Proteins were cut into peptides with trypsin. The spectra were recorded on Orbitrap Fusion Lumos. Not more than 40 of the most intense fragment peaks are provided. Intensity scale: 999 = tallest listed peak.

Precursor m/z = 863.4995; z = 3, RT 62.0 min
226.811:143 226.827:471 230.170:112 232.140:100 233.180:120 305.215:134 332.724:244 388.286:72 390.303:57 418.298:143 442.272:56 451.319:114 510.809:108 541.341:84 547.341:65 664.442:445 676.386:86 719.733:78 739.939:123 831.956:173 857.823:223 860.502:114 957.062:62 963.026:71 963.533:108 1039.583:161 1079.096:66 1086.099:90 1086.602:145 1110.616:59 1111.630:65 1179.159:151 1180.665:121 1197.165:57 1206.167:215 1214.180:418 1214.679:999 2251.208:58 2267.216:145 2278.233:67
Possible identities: {"[+304.2071]-IEEALGEK[+304.2071]APYN[+0.9840]GRK[+304.2071]": "confident, 99%"}
PTMs: a TMTpro tag on the N-terminus, a TMTpro tag on K8, deamidation on N12 and a TMTpro tag on K15
Molecular formula: C97[13C]21H193N23[15N]6O34
Calculated mass: 2587.4791 Da
Matched intensity: 39%
Neutral mass: 2587.477 Da
Peak annotations: 664.442 -> y3 | 332.724 -> y3²⁺ | 857.823 -> precursor-NH3³⁺ | 1039.583 -> y6 | 1086.602 -> y14²⁺ 13C | 418.298 -> b1 | 305.215 -> whole tag | 739.939 -> b8²⁺ | 451.319 -> y1 | 860.502 -> b5 | 963.533 -> b12²⁺ 13C | 1086.099 -> y14²⁺ | 676.386 -> b3 | 963.026 -> b12²⁺ | 547.341 -> b2 | 957.062 -> y12²⁺ | 1110.616 -> y7 | 390.303 -> a1